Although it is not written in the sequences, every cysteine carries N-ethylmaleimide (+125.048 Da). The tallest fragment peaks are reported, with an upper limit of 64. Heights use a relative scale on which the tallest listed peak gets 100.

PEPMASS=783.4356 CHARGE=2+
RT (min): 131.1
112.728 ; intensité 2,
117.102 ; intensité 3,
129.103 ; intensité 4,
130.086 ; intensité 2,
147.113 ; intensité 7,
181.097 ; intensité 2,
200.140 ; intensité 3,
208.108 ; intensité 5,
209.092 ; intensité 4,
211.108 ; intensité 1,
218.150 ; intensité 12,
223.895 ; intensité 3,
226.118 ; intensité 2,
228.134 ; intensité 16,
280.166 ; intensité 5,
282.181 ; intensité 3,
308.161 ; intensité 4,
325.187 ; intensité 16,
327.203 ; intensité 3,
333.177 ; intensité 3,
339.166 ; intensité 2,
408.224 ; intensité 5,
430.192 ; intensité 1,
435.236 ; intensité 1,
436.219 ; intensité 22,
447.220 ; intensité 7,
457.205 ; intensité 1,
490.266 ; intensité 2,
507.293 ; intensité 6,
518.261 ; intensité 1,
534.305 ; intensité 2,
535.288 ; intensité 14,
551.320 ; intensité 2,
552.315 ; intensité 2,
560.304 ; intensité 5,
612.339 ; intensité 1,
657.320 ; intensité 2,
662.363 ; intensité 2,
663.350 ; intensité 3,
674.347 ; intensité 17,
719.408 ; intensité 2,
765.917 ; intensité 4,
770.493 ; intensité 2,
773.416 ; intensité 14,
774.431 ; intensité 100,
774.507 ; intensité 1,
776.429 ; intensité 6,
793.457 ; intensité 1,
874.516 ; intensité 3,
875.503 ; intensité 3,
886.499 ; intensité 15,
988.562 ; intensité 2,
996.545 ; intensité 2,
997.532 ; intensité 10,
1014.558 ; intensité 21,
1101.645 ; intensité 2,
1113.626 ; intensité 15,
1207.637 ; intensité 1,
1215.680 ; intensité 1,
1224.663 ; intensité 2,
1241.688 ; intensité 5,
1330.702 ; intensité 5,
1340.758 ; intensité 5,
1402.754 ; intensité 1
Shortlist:
1. QPVQVQLVNLNDAK 99%
Modifications: none; Chemical formula: C68H116N20O22; Error: -0.4 ppm; Share of listed intensity explained: 89%; Backbone bonds with an ion: 13 of 13; Protein's organism: Drosophila melanogaster
Interpreted peaks:
129.10	y1-H2O
130.09	y1-NH3
147.11	y1
200.14	y2-H2O
208.11	b2-H2O
209.09	b2-NH3
218.15	y2
226.12	b2
228.13	int. VQ
308.16	b3-NH3
325.19	b3
327.20	int. VQV
333.18	y3
430.19	y4-NH3
435.24	b4-H2O
436.22	b4-NH3
447.22	y4
457.21	int. NLND
534.31	b5-H2O
535.29	b5-NH3
552.32	b5
560.30	y5
612.34	y11-H2O^2
657.32	y6-NH3
662.36	b6-H2O
663.35	b6-NH3
674.35	y6
719.41	y13^2
773.42	y7
774.43	prec-H2O^2
776.43	b7-NH3
793.46	b7
874.52	b8-H2O
875.50	b8-NH3
886.50	y8
988.56	b9-H2O
996.55	y9-H2O
997.53	y9-NH3
1014.56	y9
1101.65	b10-H2O
1113.63	y10
1215.68	b11-H2O
1224.66	y11-NH3
1241.69	y11
1330.70	b12-H2O
1340.76	y12

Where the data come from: In terms of species, the sample is from Drosophila melanogaster. Protease used: trypsin. Which instrument and fragmentation? Q Exactive Plus and HCD.